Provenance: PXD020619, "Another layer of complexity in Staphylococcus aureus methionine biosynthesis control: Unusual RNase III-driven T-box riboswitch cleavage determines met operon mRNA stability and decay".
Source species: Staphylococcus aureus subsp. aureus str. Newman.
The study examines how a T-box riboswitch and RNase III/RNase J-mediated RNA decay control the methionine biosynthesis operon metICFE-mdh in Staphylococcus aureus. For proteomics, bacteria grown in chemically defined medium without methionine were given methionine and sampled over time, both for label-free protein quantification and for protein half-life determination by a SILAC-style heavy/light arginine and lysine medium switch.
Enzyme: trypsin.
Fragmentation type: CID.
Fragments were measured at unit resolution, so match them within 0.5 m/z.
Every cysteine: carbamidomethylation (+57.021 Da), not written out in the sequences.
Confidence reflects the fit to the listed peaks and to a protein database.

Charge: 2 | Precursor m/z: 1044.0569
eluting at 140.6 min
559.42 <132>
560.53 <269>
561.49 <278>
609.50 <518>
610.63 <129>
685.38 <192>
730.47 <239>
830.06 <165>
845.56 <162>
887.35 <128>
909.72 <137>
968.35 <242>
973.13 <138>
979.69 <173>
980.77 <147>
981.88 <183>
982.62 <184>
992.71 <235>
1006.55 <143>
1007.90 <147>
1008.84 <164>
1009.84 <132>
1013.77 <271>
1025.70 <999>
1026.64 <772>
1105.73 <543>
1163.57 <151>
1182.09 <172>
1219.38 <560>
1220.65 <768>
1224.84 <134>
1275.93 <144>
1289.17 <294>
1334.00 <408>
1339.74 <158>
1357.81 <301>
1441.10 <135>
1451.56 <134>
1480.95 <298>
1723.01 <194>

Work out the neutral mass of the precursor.
(m/z − 1.00728) × 2 = 2086.099 Da.

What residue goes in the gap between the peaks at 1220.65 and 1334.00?
Observed difference: 113.35. Matching residue: leucine or isoleucine (L/I). Residue mass: 113.08.

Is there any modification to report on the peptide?
Yes. On the peptide: a heavy SILAC label on K2 and a heavy SILAC label on K17.

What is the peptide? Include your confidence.
1) EK(+8)VNQFLDLFDESLFVK(+8) (very high, 99%)

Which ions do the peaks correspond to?
y6 730.47, y7 845.56, y16^2 979.69, b8 982.62, y8 992.71, y9 1105.73, y10 1220.65, b10-H2O 1224.84, y11 1334.00, b11-H2O 1339.74, b11 1357.81, y12 1480.95, y14 1723.01

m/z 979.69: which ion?
At m/z 979.69: y16^2, corresponding to the last 16 residues (KVNQFLDLFDESLFVK), charge 2+.

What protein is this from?
Orotidine 5'-phosphate decarboxylase (pyrF, A6QGA5), residues 15 to 31.

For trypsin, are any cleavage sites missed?
Count: 0.